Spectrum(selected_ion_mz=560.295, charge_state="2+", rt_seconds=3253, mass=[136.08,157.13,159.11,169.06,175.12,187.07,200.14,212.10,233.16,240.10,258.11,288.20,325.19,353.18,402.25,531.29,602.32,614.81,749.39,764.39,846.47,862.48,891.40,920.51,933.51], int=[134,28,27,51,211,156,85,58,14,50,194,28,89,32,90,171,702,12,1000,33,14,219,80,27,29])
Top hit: EGALFAENIR
Est. probability: 99%
PTMs: none
Chemical formula: C49H78N14O16
Backbone bonds with an ion: 8 of 9
Measured neutral mass: 1118.575 Da
Fragment assignments:
y1 +R 175.12
y2 +I 288.20
y3 +N 402.25
y4 +E 531.29
y5 +A 602.32
y6 +F 749.39
y7 +L 862.48
y8 +A 933.51
b2 +EG 187.07
b3 +A 258.11
b2-H2O 169.06
b3-H2O 240.10
b4-H2O 353.18

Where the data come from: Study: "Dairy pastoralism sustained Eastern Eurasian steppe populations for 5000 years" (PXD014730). Conditions of this sample: organism: Homo sapiens (ancient); material: dental calculus; extract: demineralized, SP3 protein extraction. Digestion was done with trypsin. Measurements were performed with Q Exactive as the instrument.